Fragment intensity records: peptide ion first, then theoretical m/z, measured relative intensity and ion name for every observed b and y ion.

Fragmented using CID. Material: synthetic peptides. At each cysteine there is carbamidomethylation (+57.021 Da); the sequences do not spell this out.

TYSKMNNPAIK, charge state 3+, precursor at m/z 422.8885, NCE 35
147.113 Th, 0.02 [y1+]
166.121 Th, 0.01 [y3++]
214.647 Th, 0.01 [y4++]
260.197 Th, 0.01 [y2+]
265.118 Th, 0.16 [b2+]
271.668 Th, 0.01 [y5++]
306.147 Th, 0.01 [b5++]
331.234 Th, 0.01 [y3+]
352.150 Th, 0.01 [b3+]
363.168 Th, 0.01 [b6++]
394.210 Th, 0.02 [y7++]
428.287 Th, 0.04 [y4+]
458.258 Th, 0.01 [y8++]
468.716 Th, 0.01 [b8++]
480.245 Th, 0.01 [b4+]
501.774 Th, 1.00 [y9++]
504.234 Th, 0.01 [b9++]
542.330 Th, 0.01 [y5+]
560.776 Th, 0.04 [b10++]
583.305 Th, 0.18 [y10++]
611.286 Th, 0.01 [b5+]
656.373 Th, 0.01 [y6+]
725.329 Th, 0.01 [b6+]
787.413 Th, 0.02 [y7+]
839.372 Th, 0.01 [b7+]
915.508 Th, 0.01 [y8+]
1007.461 Th, 0.01 [b9+]

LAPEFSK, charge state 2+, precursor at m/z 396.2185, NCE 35
147.113 Th, 0.01 [y1+]
185.128 Th, 0.31 [b2+]
234.145 Th, 0.01 [y2+]
282.181 Th, 0.01 [b3+]
304.158 Th, 0.96 [y5++]
339.676 Th, 0.01 [y6++]
381.213 Th, 0.01 [y3+]
411.224 Th, 0.01 [b4+]
510.256 Th, 0.01 [y4+]
558.292 Th, 0.01 [b5+]
607.309 Th, 1.00 [y5+]
645.324 Th, 0.01 [b6+]
678.346 Th, 0.01 [y6+]

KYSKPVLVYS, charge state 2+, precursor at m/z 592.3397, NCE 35
269.113 Th, 0.31 [y2+]
292.166 Th, 0.06 [b2+]
352.211 Th, 0.01 [b6++]
368.182 Th, 0.02 [y3+]
379.198 Th, 0.04 [b3+]
403.245 Th, 0.02 [y7++]
408.753 Th, 0.01 [b7++]
458.287 Th, 0.26 [b8++]
481.266 Th, 0.05 [y4+]
507.293 Th, 0.35 [b4+]
528.292 Th, 0.02 [y9++]
539.818 Th, 1.00 [b9++]
580.334 Th, 0.01 [y5+]
604.345 Th, 0.01 [b5+]
677.387 Th, 0.24 [y6+]
703.414 Th, 0.10 [b6+]
805.482 Th, 0.02 [y7+]
816.498 Th, 0.21 [b7+]
892.514 Th, 0.14 [y8+]
915.566 Th, 0.73 [b8+]
1055.577 Th, 0.37 [y9+]
1078.630 Th, 0.02 [b9+]

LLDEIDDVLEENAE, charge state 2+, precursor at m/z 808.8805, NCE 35
227.175 Th, 0.01 [b2+]
333.140 Th, 0.09 [y3+]
342.202 Th, 0.04 [b3+]
462.183 Th, 0.15 [y4+]
471.245 Th, 0.11 [b4+]
584.329 Th, 0.16 [b5+]
591.226 Th, 0.37 [y5+]
699.356 Th, 0.15 [b6+]
704.310 Th, 0.82 [y6+]
814.383 Th, 0.02 [b7+]
913.451 Th, 1.00 [b8+]
918.405 Th, 0.08 [y8+]
1026.535 Th, 0.70 [b9+]
1033.432 Th, 0.28 [y9+]
1146.516 Th, 0.05 [y10+]
1155.578 Th, 0.42 [b10+]
1275.559 Th, 0.02 [y11+]
1284.621 Th, 0.33 [b11+]
1390.586 Th, 0.01 [y12+]
1398.663 Th, 0.10 [b12+]
1469.701 Th, 0.09 [b13+]
1503.670 Th, 0.01 [y13+]

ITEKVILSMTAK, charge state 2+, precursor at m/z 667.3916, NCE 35
215.139 Th, 0.03 [b2+]
218.150 Th, 0.03 [y2+]
319.198 Th, 0.05 [y3+]
344.182 Th, 0.02 [b3+]
382.223 Th, 0.01 [y7++]
399.260 Th, 0.02 [b7++]
431.757 Th, 0.01 [y8++]
450.238 Th, 0.10 [y4+]
472.277 Th, 0.12 [b4+]
495.804 Th, 0.12 [y9++]
508.296 Th, 0.01 [b9++]
537.270 Th, 0.41 [y5+]
558.820 Th, 0.07 [b10++]
560.326 Th, 0.13 [y10++]
571.345 Th, 0.42 [b5+]
594.339 Th, 0.04 [b11++]
610.850 Th, 0.45 [y11++]
650.354 Th, 0.49 [y6+]
684.429 Th, 0.16 [b6+]
763.438 Th, 1.00 [y7+]
797.513 Th, 0.20 [b7+]
862.507 Th, 0.93 [y8+]
884.545 Th, 0.07 [b8+]
990.602 Th, 0.23 [y9+]
1015.586 Th, 0.05 [b9+]
1116.633 Th, 0.04 [b10+]
1119.644 Th, 0.15 [y10+]
1187.670 Th, 0.07 [b11+]
1220.692 Th, 0.02 [y11+]

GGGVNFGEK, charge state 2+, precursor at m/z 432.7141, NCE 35
147.113 Th, 0.05 [y1+]
172.072 Th, 0.05 [b3+]
271.140 Th, 0.25 [b4+]
276.155 Th, 0.03 [y2+]
297.648 Th, 0.01 [y5++]
333.177 Th, 0.15 [y3+]
347.182 Th, 0.03 [y6++]
375.693 Th, 0.43 [y7++]
385.183 Th, 0.04 [b5+]
404.203 Th, 0.11 [y8++]
480.245 Th, 0.17 [y4+]
532.251 Th, 0.05 [b6+]
589.273 Th, 0.02 [b7+]
594.288 Th, 1.00 [y5+]
693.357 Th, 0.09 [y6+]
718.315 Th, 0.06 [b8+]
750.378 Th, 0.16 [y7+]
807.400 Th, 0.01 [y8+]

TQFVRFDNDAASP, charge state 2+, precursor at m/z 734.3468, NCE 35
230.114 Th, 0.01 [b2+]
274.140 Th, 0.01 [y3+]
345.177 Th, 0.01 [y4+]
377.182 Th, 0.01 [b3+]
390.214 Th, 0.01 [b6++]
447.727 Th, 0.01 [b7++]
460.204 Th, 0.01 [y5+]
476.250 Th, 0.01 [b4+]
496.725 Th, 0.01 [y9++]
504.749 Th, 0.01 [b8++]
546.259 Th, 0.01 [y10++]
562.262 Th, 0.01 [b9++]
574.247 Th, 0.02 [y6+]
597.781 Th, 0.02 [b10++]
619.794 Th, 0.04 [y11++]
632.352 Th, 0.06 [b5+]
633.299 Th, 0.16 [b11++]
676.815 Th, 1.00 [b12++]
689.274 Th, 0.01 [y7+]
779.420 Th, 0.02 [b6+]
836.342 Th, 0.01 [y8+]
894.447 Th, 0.04 [b7+]
992.443 Th, 0.02 [y9+]
1008.490 Th, 0.02 [b8+]
1091.512 Th, 0.01 [y10+]
1123.517 Th, 0.05 [b9+]
1194.554 Th, 0.07 [b10+]
1238.580 Th, 0.02 [y11+]
1265.591 Th, 0.25 [b11+]
1352.623 Th, 0.13 [b12+]